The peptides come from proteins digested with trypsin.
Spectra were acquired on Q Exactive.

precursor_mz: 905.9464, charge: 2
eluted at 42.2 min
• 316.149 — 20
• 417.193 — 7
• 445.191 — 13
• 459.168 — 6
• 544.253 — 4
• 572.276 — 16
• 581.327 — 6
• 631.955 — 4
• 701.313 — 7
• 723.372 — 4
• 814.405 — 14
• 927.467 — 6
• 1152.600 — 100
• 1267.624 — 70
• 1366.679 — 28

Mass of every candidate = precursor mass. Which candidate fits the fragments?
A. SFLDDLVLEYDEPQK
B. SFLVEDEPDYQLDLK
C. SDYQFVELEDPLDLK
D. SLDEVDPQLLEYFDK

The answer is D.

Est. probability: 99%
Annotated peaks:
572.276,y4
701.313,y5
814.405,y6
927.467,y7
1152.600,y9
1267.624,y10
1366.679,y11
316.149,b3
445.191,b4
544.253,b5
459.168,int(DEVD)
581.327,int(PQLLE)